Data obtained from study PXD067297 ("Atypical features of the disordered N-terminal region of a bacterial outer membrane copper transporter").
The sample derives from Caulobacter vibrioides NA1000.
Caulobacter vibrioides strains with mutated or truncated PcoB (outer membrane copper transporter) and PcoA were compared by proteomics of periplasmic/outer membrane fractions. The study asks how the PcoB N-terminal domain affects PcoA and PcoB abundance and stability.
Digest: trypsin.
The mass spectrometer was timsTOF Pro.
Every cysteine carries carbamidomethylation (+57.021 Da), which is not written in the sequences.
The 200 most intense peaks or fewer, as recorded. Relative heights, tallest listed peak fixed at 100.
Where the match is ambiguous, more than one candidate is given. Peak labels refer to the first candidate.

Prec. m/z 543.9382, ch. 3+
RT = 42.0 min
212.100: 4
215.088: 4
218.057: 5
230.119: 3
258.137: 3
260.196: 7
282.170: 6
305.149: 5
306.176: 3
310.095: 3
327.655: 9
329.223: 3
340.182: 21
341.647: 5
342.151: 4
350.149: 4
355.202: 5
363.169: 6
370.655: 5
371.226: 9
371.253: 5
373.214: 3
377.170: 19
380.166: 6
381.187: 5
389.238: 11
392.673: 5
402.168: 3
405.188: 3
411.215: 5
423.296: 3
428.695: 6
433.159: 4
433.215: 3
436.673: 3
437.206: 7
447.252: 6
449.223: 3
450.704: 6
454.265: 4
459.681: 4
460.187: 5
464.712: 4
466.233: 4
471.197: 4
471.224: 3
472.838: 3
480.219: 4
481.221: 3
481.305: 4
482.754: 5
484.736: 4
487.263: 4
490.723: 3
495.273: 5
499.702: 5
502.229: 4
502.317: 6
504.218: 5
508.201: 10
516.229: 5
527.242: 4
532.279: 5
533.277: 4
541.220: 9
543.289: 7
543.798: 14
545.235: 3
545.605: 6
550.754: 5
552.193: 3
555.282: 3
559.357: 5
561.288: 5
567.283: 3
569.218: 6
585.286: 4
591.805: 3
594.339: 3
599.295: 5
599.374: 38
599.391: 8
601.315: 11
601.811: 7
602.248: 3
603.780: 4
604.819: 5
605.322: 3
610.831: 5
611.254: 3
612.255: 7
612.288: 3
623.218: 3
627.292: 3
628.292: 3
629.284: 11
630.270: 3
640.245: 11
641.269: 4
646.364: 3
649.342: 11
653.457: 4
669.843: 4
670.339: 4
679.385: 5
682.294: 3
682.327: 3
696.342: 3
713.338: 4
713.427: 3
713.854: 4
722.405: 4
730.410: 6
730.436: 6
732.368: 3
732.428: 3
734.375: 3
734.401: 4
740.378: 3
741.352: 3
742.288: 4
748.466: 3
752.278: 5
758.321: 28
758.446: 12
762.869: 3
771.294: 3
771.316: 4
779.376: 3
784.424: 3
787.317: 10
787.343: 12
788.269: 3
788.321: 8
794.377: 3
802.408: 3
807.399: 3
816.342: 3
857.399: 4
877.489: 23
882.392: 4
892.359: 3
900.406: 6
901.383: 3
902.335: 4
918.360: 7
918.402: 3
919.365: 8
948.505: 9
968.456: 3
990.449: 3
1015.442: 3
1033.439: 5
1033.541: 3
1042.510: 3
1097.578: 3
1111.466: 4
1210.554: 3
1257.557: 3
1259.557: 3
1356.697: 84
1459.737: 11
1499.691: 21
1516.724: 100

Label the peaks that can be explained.
218.057 is CG internal, 260.196 is y2, 341.647 is b6++, 342.151 is b6++ 13C, 350.149 is AFM internal, 371.226 is y3-H2O, 377.170 is b7++, 389.238 is y3, 450.704 is b8++, 471.197 is DHAF internal, 471.224 is MPIE internal, 502.317 is y4, 516.229 is b9++, 591.805 is y10-H2O++, 599.374 is y5, 612.288 is b11-H2O++, 669.843 is y12-H2O++, 670.339 is y12-H2O++ 13C, 682.294 is b6, 730.410 is y6, 877.489 is y7, 882.392 is b8-H2O, 900.406 is b8, 948.505 is y8, 1356.697 is y12, 1499.691 is y13-NH3, 1516.724 is y13

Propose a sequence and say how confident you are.
LCGVDHAFMPIEIK
Confidence: 99%

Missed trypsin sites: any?
Missed sites: 0.

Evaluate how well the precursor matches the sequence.
Calculated m/z: 543.9424; error: -7.8 ppm.

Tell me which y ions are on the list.
y2, y3, y4, y5, y6, y7, y8, y12 and y13.

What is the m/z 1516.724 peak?
The signal at m/z 1516.724 is annotated y13: the last 13 residues (CGVDHAFMPIEIK), charge 1+.